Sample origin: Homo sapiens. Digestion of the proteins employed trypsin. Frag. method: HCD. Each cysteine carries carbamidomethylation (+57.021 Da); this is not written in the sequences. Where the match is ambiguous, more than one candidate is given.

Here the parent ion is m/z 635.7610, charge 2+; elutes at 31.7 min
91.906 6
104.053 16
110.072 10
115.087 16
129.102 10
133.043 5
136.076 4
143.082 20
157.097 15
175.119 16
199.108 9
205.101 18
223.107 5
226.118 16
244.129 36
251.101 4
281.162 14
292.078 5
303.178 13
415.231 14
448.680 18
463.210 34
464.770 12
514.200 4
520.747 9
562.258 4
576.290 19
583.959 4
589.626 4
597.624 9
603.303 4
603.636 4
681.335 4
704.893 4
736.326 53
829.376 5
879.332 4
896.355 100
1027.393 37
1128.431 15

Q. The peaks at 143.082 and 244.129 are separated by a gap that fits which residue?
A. The match is threonine (T): gap 101.047, residue mass 101.048.

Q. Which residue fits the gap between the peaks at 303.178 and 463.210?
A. The separation is 160.032, consistent with cysteine (C) with carbamidomethylation at residue mass 160.031.

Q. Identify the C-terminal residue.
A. R, that is, arginine.

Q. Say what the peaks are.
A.
175.119 → y1
303.178 → y2
463.210 → y3
576.290 → y4
736.326 → y5
896.355 → y6
448.680 → y6 2+
1027.393 → y7
514.200 → y7 2+
1128.431 → y8
143.082 → b2
244.129 → b3
879.332 → y6-NH3
226.118 → b3-H2O
115.087 → a2
292.078 → internal MC
104.053 → Imm-M
133.043 → Imm-C(cam)

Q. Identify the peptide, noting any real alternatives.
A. AATMCCLCQR (firm, 99%)

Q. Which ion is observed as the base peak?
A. At m/z 896.355 the ion is y6, which denotes the last 6 residues (CCLCQR), charge 1+.

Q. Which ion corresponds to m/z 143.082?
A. m/z 143.082: b2, the first 2 residues (AA), charge 1+.